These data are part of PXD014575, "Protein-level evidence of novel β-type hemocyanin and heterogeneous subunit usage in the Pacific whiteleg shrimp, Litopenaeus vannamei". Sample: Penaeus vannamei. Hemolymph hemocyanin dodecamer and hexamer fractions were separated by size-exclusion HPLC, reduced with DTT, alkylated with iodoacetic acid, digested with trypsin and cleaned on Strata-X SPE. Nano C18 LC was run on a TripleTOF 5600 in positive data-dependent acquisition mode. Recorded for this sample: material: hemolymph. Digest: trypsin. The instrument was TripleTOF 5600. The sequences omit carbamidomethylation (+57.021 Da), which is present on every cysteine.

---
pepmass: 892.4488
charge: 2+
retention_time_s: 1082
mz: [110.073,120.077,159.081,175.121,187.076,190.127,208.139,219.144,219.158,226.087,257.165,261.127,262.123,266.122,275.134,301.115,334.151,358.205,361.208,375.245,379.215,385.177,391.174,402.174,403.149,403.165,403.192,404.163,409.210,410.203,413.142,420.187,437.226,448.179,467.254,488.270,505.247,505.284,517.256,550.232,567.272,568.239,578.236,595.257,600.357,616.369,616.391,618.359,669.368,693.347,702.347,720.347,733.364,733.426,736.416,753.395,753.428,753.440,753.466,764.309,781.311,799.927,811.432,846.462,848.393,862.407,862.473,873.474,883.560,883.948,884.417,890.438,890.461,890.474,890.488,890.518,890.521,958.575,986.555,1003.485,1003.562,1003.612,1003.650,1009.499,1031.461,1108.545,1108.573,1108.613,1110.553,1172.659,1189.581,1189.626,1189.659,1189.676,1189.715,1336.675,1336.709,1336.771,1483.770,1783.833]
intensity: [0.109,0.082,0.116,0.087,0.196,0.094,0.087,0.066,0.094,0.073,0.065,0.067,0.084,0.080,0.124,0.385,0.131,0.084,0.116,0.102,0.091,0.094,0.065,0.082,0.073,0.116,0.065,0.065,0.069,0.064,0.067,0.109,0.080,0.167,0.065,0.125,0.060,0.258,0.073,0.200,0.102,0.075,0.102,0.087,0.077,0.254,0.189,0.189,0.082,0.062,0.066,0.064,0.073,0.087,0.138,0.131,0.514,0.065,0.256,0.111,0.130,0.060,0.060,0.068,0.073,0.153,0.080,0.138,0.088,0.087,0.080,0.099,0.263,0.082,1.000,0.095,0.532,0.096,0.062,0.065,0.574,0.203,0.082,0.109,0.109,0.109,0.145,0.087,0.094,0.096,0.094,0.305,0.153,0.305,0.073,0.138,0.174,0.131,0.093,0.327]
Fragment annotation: y1 +R (175.121), y5 (616.369), y6 +H (753.440), y7 +H (890.488), y8 +I (1003.562), y9 +W (1189.659), y10 +F (1336.709), y11 +F (1483.770), b3 +GEN (301.115), b4 +F (448.179), b5 +F (595.257), b6 +W (781.311), b8 +IH (1031.461), y2-NH3 (257.165), y3-NH3 (358.205), y6-NH3 (736.416), y7-NH3 (873.474), y8-NH3 (986.555), b5-NH3 (578.236), b6-NH3 (764.309), a4 (420.187), precursor-NH3^2 (883.948), int. WIH (437.226), Imm-H (110.073), Imm-F (120.077)
Candidates:
1. GENFFWIHHQLTVR	99%
Molecular formula: C84H118N24O20 | Calculated monoisotopic mass: 1782.8954 Da | Matched intensity: 33% | Bond coverage: 8 of 13 | Measured neutral mass: 1782.883 Da